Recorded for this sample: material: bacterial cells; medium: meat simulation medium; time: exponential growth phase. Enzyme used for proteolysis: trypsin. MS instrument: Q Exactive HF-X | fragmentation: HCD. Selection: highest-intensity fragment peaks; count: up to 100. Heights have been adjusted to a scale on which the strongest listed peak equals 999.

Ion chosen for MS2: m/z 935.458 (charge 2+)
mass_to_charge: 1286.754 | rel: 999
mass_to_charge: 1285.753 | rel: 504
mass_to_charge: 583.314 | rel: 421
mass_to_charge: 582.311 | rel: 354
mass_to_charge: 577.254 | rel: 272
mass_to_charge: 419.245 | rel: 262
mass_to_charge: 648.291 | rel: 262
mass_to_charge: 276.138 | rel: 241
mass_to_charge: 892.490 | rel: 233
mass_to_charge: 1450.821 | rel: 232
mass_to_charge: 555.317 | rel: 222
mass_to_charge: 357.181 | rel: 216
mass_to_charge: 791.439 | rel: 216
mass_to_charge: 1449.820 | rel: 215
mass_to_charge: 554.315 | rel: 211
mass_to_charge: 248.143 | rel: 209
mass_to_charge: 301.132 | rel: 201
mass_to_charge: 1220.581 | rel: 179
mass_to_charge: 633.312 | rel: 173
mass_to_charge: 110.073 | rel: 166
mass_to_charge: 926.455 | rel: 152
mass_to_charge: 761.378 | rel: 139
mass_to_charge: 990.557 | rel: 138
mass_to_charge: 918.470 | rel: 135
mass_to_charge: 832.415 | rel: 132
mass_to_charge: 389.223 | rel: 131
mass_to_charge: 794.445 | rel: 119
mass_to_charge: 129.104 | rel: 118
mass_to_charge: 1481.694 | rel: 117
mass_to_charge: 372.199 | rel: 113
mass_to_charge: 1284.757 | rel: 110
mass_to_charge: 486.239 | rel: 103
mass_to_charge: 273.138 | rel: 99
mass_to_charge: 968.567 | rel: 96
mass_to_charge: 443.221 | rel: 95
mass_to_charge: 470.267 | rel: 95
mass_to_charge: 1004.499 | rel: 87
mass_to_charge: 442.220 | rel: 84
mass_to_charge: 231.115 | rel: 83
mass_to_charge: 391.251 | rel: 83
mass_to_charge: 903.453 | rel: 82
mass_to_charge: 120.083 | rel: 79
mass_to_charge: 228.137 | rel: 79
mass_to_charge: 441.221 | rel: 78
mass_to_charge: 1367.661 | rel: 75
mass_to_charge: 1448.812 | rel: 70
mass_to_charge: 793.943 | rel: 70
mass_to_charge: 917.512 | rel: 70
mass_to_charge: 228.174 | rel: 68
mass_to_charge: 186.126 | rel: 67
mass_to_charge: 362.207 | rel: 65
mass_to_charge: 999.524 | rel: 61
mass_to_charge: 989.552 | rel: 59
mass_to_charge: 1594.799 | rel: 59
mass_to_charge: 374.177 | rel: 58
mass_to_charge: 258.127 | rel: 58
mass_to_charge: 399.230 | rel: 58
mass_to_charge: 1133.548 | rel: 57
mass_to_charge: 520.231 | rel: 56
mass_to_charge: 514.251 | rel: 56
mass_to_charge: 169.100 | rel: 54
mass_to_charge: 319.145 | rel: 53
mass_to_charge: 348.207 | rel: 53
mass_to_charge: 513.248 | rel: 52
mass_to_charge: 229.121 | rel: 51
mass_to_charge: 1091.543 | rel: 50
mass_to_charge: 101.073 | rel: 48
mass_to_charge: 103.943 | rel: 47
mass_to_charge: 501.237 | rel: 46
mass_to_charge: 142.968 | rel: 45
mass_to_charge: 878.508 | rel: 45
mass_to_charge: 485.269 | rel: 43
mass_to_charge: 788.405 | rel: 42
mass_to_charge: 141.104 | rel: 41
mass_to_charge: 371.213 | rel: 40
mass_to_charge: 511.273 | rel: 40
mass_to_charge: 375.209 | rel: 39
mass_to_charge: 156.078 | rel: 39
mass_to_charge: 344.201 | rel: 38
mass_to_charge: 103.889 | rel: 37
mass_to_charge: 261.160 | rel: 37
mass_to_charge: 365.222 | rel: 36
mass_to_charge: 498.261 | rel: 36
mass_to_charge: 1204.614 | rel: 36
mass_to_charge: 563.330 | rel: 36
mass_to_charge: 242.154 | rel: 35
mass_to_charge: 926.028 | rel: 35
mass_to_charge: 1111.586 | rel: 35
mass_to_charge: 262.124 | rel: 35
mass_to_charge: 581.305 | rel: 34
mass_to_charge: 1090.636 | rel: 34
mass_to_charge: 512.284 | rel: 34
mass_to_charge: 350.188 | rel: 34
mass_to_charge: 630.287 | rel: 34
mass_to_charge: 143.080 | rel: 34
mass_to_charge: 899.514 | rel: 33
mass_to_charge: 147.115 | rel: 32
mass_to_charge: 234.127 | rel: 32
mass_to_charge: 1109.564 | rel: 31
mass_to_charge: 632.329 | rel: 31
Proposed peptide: QFINFSETAALAGKDEE, secure, 99%
Modifications: none; Chemical formula: C82H124N20O30; Intensity explained: 29%; Bonds covered: 12 of 16; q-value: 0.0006; Residues whose order the peaks leave open: Q1-F2, K14-E17
Labelled peaks: {"520.231": "y4", "577.254": "y5 +G", "648.291": "y6 +A", "761.378": "y7 +L", "832.415": "y8 +A", "903.453": "y9 +A", "1004.499": "y10 +T", "1133.548": "y11 +E", "1220.581": "y12 +S", "1367.661": "y13 +F", "1481.694": "y14 +N", "276.138": "b2 +QF", "389.223": "b3 +I", "630.287": "y6-H2O", "443.221": "y9-H2O++", "258.127": "b2-H2O", "371.213": "b3-H2O", "372.199": "b3-NH3", "486.239": "b4-NH3", "632.329": "b5-H2O", "633.312": "b5-NH3", "1204.614": "b11-H2O", "788.405": "b15-H2O++", "101.073": "a1", "248.143": "a2", "926.455": "precursor-H2O++", "242.154": "internal LAG", "375.209": "internal FIN", "120.083": "F immonium"}